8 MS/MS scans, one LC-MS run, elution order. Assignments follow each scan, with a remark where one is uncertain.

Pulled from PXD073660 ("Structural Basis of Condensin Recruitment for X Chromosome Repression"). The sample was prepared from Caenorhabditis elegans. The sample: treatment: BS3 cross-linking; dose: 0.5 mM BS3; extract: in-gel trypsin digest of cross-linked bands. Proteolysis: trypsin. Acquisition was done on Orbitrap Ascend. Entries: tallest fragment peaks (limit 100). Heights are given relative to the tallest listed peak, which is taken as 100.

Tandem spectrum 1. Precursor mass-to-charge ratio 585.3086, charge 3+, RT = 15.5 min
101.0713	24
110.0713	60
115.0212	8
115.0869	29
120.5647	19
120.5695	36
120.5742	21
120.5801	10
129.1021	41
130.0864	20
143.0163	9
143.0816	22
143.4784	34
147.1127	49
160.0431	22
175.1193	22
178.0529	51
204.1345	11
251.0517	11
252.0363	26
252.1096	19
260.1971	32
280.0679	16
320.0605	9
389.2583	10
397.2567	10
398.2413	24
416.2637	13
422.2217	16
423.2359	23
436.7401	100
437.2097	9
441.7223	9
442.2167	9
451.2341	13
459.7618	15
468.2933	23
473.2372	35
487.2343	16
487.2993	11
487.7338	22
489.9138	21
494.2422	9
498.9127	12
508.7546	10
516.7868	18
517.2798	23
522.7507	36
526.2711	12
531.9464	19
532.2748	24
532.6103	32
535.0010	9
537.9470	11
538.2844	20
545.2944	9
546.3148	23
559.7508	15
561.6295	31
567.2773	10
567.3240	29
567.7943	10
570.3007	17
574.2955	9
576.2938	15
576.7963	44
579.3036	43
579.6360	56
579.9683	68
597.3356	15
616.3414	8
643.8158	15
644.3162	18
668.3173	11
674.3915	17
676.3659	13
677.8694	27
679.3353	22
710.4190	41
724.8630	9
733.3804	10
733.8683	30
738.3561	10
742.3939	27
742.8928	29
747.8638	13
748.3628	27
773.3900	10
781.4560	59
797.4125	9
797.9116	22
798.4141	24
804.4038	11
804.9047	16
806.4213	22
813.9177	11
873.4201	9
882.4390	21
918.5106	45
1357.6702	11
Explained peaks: 147.1127 -> y1 +K; 260.1971 -> y2 +L; 397.2567 -> y3 +H; 468.2933 -> y4 +A; 597.3356 -> y5 +E; 710.4190 -> y6 +L; 781.4560 -> y7 +A; 918.5106 -> y8 +H; 459.7618 -> y8(2+); 516.7868 -> y9(2+) +N; 677.8694 -> y11(2+) +KH[+57.0215]; 742.3939 -> y12(2+) +E; 806.4213 -> y13(2+) +Q; 537.9470 -> y13(3+); 561.6295 -> y14(3+) +A; 143.0816 -> b2 +AA; 487.2343 -> b8(2+); 522.7507 -> b9(2+) +A; 643.8158 -> b11(2+) +LE; 1357.6702 -> b12 +A; 679.3353 -> b12(2+); 747.8638 -> b13(2+) +H; 804.4038 -> b14(2+) +L; 129.1021 -> y1-H2O; 130.0864 -> y1-NH3; 733.3804 -> y12-H2O(2+); 797.4125 -> y13-H2O(2+); 797.9116 -> y13-NH3(2+); 115.0869 -> a2; 579.6360 -> precursor-NH3(3+); 101.0713 -> immonium Q; 110.0713 -> immonium H; 538.2844 -> y13(3+) 13C; 579.9683 -> precursor-NH3(3+) 13C; 644.3162 -> b11(2+) 13C; 742.8928 -> y12(2+) 13C; 798.4141 -> y13-NH3(2+) 13C; 804.9047 -> b14(2+) 13C
Top hit: AAQEKH[+57.0215]NHALEAHLK (35%); AAQEK[+57.0215]HNHALEAHLK (35%); none of these (30%)
The fragments leave the site open.

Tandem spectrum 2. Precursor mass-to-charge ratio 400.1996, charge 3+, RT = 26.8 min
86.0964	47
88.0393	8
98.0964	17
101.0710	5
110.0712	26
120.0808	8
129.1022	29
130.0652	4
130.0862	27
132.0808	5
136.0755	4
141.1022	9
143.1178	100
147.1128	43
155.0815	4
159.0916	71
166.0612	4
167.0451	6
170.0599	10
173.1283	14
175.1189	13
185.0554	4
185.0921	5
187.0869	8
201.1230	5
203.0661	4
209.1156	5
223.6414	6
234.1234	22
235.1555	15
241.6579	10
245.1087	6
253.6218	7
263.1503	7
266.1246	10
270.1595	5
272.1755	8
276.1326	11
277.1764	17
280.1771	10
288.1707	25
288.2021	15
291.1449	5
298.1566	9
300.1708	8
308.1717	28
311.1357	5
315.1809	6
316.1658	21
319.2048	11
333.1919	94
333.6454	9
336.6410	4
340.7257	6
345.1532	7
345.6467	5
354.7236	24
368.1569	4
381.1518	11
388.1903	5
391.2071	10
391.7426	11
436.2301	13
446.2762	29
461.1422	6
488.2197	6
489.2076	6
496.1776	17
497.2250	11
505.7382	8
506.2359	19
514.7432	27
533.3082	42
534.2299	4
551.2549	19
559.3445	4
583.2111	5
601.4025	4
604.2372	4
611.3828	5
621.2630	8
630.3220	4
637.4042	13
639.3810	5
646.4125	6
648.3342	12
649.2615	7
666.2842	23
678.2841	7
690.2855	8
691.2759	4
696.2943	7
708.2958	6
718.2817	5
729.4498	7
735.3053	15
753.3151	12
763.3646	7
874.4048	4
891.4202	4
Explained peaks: 147.1128 -> y1 +K; 333.1919 -> y2 +W; 446.2762 -> y3 +L; 223.6414 -> y3(2+); 533.3082 -> y4 +S; 648.3342 -> y5 +D; 763.3646 -> y6 +D; 891.4202 -> y7 +Q; 514.7432 -> y8(2+) +H; 308.1717 -> b2 +[+57.0215]-IH; 436.2301 -> b3 +Q; 551.2549 -> b4 +D; 276.1326 -> b4(2+); 666.2842 -> b5 +D; 333.6454 -> b5(2+); 753.3151 -> b6 +S; 129.1022 -> y1-H2O; 130.0862 -> y1-NH3; 315.1809 -> y2-H2O; 316.1658 -> y2-NH3; 630.3220 -> y5-H2O; 505.7382 -> y8-H2O(2+); 534.2299 -> b4-NH3; 649.2615 -> b5-NH3; 735.3053 -> b6-H2O; 368.1569 -> b6-H2O(2+); 143.1178 -> a1; 280.1771 -> a2; 173.1283 -> internal-SL-CO; 185.0554 -> internal-DS-H2O; 201.1230 -> internal-SL; 203.0661 -> internal-DS; 266.1246 -> internal-HQ; 272.1755 -> internal-LW-CO; 300.1708 -> internal-LW; 381.1518 -> internal-HQD; 496.1776 -> internal-HQDD; 86.0964 -> immonium L/I; 88.0393 -> immonium D; 101.0710 -> immonium Q; 110.0712 -> immonium H; 159.0916 -> immonium W
Top hit: [+57.0215]-IHQDDSLWK (80%); IH[+57.0215]QDDSLWK (5%); none of these (15%)
The fragments leave the site open.

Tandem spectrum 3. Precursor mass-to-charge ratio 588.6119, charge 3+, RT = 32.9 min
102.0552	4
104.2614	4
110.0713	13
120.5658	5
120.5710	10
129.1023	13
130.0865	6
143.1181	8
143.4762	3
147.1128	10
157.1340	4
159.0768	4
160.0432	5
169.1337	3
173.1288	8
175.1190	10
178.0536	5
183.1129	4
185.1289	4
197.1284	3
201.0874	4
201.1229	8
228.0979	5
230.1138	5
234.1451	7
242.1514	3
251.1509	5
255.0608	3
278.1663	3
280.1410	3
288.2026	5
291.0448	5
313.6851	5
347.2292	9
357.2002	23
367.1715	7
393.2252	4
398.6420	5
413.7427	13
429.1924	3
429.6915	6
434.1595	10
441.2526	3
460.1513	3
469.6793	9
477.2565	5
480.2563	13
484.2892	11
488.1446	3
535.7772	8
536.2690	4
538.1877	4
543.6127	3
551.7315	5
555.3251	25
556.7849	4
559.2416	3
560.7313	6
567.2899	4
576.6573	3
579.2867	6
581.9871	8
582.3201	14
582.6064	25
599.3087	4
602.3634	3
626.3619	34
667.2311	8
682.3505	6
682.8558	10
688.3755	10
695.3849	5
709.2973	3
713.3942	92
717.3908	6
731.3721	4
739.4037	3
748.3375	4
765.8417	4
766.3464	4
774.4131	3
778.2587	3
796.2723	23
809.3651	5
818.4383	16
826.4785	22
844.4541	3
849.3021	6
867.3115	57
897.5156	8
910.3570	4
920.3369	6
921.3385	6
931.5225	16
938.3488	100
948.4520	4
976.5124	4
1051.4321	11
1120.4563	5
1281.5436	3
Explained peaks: 147.1128 -> y1 +K; 234.1451 -> y2 +S; 347.2292 -> y3 +L; 484.2892 -> y4 +H; 555.3251 -> y5 +A; 278.1663 -> y5(2+); 626.3619 -> y6 +A; 313.6851 -> y6(2+); 713.3942 -> y7 +S; 357.2002 -> y7(2+); 826.4785 -> y8 +L; 413.7427 -> y8(2+); 897.5156 -> y9 +A; 682.3505 -> y13(2+); 536.2690 -> y15(3+) +DQ; 538.1877 -> b4; 667.2311 -> b5 +E; 796.2723 -> b6 +E; 398.6420 -> b6(2+); 867.3115 -> b7 +A; 434.1595 -> b7(2+); 938.3488 -> b8 +A; 469.6793 -> b8(2+); 1051.4321 -> b9 +L; 709.2973 -> b13(2+); 765.8417 -> b14(2+) +L; 809.3651 -> b15(2+) +S; 129.1023 -> y1-H2O; 130.0865 -> y1-NH3; 695.3849 -> y7-H2O; 255.0608 -> b2-H2O; 778.2587 -> b6-H2O; 849.3021 -> b7-H2O; 920.3369 -> b8-H2O; 1120.4563 -> b10-H2O; 560.7313 -> b10-H2O(2+); 910.3570 -> a8; 582.6064 -> precursor-H2O(3+); 157.1340 -> internal-AL-CO; 159.0768 -> internal-SA; 173.1288 -> internal-LS-CO; 183.1129 -> internal-LS-H2O; 185.1289 -> internal-AL; 201.0874 -> internal-EA; 201.1229 -> internal-LS; 230.1138 -> internal-SAA; 251.1509 -> internal-HL; 280.1410 -> internal-AAH; 367.1715 -> internal-SAAH; 393.2252 -> internal-AAHL; 102.0552 -> immonium E; 110.0713 -> immonium H; 766.3464 -> b14(2+) 13C; 921.3385 -> b8-H2O 13C
Top hit: [+42.0106]-DDQHEEAALSAAHLSK (80%); none of these (20%)

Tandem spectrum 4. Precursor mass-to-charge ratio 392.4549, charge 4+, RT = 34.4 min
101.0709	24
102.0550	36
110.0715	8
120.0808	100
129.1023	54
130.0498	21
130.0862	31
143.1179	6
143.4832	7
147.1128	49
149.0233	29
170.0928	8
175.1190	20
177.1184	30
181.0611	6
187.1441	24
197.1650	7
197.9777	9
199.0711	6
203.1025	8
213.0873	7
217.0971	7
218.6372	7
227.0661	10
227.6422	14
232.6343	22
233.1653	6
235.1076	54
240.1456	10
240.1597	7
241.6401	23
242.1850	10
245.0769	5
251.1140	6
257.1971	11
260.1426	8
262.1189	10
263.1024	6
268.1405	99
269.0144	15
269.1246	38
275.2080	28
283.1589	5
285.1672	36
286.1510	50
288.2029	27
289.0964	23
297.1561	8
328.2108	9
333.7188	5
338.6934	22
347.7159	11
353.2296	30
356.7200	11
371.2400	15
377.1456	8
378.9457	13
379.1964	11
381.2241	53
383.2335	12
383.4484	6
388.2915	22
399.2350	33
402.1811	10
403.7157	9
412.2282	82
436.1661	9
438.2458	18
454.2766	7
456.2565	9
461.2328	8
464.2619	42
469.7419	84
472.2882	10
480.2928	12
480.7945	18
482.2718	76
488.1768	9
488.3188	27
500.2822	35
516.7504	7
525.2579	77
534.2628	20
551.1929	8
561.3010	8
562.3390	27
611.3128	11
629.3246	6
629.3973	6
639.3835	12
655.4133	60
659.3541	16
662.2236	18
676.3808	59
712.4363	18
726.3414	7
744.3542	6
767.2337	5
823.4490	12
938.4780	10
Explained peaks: no ion series assigned
Top hit: unassigned

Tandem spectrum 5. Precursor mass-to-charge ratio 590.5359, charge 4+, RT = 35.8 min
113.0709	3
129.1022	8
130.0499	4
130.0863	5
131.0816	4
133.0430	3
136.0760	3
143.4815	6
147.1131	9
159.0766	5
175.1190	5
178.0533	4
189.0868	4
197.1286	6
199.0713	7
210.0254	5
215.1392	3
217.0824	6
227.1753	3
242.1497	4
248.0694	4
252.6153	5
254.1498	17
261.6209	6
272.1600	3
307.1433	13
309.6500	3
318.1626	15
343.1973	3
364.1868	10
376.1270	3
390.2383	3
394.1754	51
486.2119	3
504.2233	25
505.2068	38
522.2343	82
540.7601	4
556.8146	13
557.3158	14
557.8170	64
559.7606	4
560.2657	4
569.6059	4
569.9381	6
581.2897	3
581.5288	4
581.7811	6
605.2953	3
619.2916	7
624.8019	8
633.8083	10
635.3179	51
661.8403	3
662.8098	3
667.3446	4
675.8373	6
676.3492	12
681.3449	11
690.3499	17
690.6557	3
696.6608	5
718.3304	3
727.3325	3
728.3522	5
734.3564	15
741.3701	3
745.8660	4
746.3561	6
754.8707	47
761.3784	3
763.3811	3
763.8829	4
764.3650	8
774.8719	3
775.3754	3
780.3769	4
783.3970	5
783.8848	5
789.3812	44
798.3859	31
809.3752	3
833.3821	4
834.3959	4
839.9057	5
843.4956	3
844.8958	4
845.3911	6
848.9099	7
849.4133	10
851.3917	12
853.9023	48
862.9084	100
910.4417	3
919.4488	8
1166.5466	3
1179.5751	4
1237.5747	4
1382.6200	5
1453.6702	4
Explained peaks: 147.1131 -> y1 +K; 307.1433 -> y2 +C[+57.0215]; 394.1754 -> y3 +S; 522.2343 -> y4 +Q; 261.6209 -> y4(2+); 635.3179 -> y5 +I; 318.1626 -> y5(2+); 764.3650 -> y6 +E; 851.3917 -> y7 +S; 696.6608 -> y18(3+); 734.3564 -> y19(3+) +I; 159.0766 -> b2 +GT; 272.1600 -> b3 +I; 343.1973 -> b4 +A; 540.7601 -> b10(2+); 1179.5751 -> b11 +V; 633.8083 -> b12(2+) +S; 690.3499 -> b13(2+) +I; 754.8707 -> b14(2+) +E; 798.3859 -> b15(2+) +S; 862.9084 -> b16(2+) +E; 919.4488 -> b17(2+) +I; 129.1022 -> y1-H2O; 130.0863 -> y1-NH3; 504.2233 -> y4-H2O; 505.2068 -> y4-NH3; 252.6153 -> y4-H2O(2+); 309.6500 -> y5-NH3(2+); 746.3561 -> y6-H2O; 833.3821 -> y7-H2O; 728.3522 -> y12-H2O(2+); 254.1498 -> b3-H2O; 581.2897 -> b11-H2O(2+); 581.7811 -> b11-NH3(2+); 624.8019 -> b12-H2O(2+); 681.3449 -> b13-H2O(2+); 745.8660 -> b14-H2O(2+); 789.3812 -> b15-H2O(2+); 853.9023 -> b16-H2O(2+); 910.4417 -> b17-H2O(2+); 131.0816 -> a2; 189.0868 -> internal-ES-CO; 197.1286 -> internal-TI-H2O; 199.0713 -> internal-ES-H2O; 215.1392 -> internal-TI; 217.0824 -> internal-ES; 242.1497 -> internal-IQ; 248.0694 -> internal-SC[+57.0215]; 376.1270 -> internal-QSC[+57.0215]; 133.0430 -> immonium C(cam)
Top hit: GTIANDKGEH[+57.0215]VSIESEIQSC[+57.0215]K (25%); GTIANDK[+57.0215]GEHVSIESEIQSC[+57.0215]K (25%); GTIAND[+57.0215]KGEHVSIESEIQSC[+57.0215]K (10%); GTIANDKGE[+57.0215]HVSIESEIQSC[+57.0215]K (10%); none of these (30%)
The fragments leave the site open.

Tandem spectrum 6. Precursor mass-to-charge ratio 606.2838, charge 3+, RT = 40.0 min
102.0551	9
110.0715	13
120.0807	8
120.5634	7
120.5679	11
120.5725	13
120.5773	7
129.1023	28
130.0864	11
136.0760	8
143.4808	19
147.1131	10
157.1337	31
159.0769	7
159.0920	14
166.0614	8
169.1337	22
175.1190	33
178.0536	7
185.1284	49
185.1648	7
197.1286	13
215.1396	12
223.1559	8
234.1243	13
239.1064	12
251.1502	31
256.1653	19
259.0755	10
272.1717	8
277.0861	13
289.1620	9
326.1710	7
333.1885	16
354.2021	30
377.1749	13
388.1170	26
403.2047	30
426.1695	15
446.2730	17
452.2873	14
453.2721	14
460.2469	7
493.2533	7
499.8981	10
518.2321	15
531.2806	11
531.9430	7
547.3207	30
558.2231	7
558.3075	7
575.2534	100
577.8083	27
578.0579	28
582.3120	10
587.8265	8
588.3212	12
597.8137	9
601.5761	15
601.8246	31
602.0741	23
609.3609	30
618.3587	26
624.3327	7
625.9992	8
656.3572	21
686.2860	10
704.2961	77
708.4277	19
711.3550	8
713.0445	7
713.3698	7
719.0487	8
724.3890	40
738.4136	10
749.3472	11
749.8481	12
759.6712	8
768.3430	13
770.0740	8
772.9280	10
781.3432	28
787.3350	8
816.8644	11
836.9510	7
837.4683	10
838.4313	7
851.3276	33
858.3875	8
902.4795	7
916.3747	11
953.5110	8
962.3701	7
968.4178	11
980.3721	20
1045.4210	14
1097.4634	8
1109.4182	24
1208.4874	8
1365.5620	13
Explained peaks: 175.1190 -> y1 +R; 289.1620 -> y2 +N; 403.2047 -> y3 +N; 518.2321 -> y4 +D; 575.2534 -> y5 +G; 704.2961 -> y6 +E; 851.3276 -> y7 +M[+15.9949]; 426.1695 -> y7(2+); 980.3721 -> y8 +E; 1109.4182 -> y9 +E; 1208.4874 -> y10 +V; 609.3609 -> b6; 708.4277 -> b7 +V; 837.4683 -> b8 +E; 558.2231 -> y5-NH3; 686.2860 -> y6-H2O; 787.3350 -> y7-CH4SO; 916.3747 -> y8-CH4SO; 962.3701 -> y8-H2O; 1045.4210 -> y9-CH4SO; 185.1648 -> a2; 326.1710 -> internal-PVE; 102.0551 -> immonium E
Top hit: [+28.0313]-LAAPVEVEEM[+15.9949]EGDNNR (90%)

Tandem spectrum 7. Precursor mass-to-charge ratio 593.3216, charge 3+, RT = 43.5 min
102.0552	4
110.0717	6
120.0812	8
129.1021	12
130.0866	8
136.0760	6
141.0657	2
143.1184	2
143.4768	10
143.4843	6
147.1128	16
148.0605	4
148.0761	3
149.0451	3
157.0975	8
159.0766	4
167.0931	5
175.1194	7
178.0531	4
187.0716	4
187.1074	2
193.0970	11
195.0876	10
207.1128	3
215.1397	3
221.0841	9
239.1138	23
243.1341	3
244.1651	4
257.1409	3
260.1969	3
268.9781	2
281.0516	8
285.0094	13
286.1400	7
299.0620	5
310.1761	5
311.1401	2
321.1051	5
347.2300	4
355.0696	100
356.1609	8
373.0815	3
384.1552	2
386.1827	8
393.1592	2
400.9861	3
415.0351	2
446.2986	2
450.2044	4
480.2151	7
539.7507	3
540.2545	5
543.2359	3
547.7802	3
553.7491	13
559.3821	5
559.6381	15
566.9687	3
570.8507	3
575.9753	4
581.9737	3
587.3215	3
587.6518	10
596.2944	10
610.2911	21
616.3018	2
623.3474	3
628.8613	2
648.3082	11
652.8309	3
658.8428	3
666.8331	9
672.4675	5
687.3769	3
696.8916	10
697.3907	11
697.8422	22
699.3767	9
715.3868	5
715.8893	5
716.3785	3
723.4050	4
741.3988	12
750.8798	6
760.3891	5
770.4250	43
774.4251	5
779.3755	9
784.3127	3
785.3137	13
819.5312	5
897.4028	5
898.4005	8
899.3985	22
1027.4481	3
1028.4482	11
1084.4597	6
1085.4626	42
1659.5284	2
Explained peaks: 147.1128 -> y1 +K; 260.1969 -> y2 +L; 347.2300 -> y3 +S; 446.2986 -> y4 +V; 559.3821 -> y5 +I; 672.4675 -> y6 +I; 819.5312 -> y7 +F; 696.8916 -> y11(2+); 770.4250 -> y12(2+) +F; 559.6381 -> y13(3+) +H; 239.1138 -> b2 +TH; 386.1827 -> b3 +F; 480.2151 -> b7(2+); 553.7491 -> b8(2+) +F; 610.2911 -> b9(2+) +I; 666.8331 -> b10(2+) +I; 129.1021 -> y1-H2O; 130.0866 -> y1-NH3; 215.1397 -> y4-NH3(2+); 750.8798 -> b12-H2O(2+); 587.3215 -> precursor-H2O(3+); 587.6518 -> precursor-NH3(3+); 110.0717 -> immonium H; 120.0812 -> immonium F; 697.3907 -> y11(2+) 13C
Top hit: THFHH[+57.0215]NQFIIVSLK (35%); THFH[+57.0215]HNQFIIVSLK (35%); none of these (30%)
The fragments leave the site open.

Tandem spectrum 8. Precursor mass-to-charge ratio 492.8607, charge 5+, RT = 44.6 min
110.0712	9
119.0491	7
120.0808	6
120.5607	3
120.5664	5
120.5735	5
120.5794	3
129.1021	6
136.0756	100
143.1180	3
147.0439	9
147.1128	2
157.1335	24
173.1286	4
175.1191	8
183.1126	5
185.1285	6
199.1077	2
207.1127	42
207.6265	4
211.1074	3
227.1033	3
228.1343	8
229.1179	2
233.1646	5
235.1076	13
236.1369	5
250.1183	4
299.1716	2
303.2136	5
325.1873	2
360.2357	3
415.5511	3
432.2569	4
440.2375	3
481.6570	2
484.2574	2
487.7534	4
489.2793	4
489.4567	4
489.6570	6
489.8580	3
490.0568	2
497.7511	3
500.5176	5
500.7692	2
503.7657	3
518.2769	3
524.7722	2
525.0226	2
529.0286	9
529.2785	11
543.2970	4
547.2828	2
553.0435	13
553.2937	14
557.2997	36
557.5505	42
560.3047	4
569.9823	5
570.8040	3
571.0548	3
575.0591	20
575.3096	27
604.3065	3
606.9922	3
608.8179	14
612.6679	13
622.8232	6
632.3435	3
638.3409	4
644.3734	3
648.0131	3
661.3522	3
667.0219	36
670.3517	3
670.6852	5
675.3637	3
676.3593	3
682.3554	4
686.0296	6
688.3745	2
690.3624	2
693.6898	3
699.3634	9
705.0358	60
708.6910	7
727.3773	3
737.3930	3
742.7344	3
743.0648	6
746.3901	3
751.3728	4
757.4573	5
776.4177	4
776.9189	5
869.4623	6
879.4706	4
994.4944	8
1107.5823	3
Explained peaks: 175.1191 -> y1 +R; 360.2357 -> y2 +K[+57.0215]; 489.2793 -> y3 +E; 604.3065 -> y4 +D; 751.3728 -> y5 +F; 879.4706 -> y6 +K; 440.2375 -> y6(2+); 994.4944 -> y7 +D; 497.7511 -> y7(2+); 1107.5823 -> y8 +I; 622.8232 -> y9(2+) +H; 415.5511 -> y9(3+); 776.4177 -> y12(2+) +PPL; 569.9823 -> y13(3+) +R; 612.6679 -> y14(3+) +Q; 667.0219 -> y15(3+) +Y; 705.0358 -> y16(3+) +N; 742.7344 -> y17(3+) +L; 235.1076 -> b2 +YA; 236.1369 -> y3-H2O(2+); 207.1127 -> a2; 489.4567 -> precursor-NH3(5+); 157.1335 -> internal-AL-CO; 185.1285 -> internal-AL; 228.1343 -> internal-LN; 229.1179 -> internal-ID; 299.1716 -> internal-ALN; 110.0712 -> immonium H; 120.0808 -> immonium F; 136.0756 -> immonium Y; 489.6570 -> precursor-NH3(5+) 13C; 489.8580 -> precursor-NH3(5+) 13C2; 490.0568 -> precursor-NH3(5+) 13C3; 743.0648 -> y17(3+) 13C; 776.9189 -> y12(2+) 13C
Top hit: YALNYQRPPLHIDKFDEK[+57.0215]R (35%); YALNYQRPPLHIDKFD[+57.0215]EKR (20%); YALNYQRPPLHIDKFDE[+57.0215]KR (15%); none of these (30%)
The fragments leave the site open.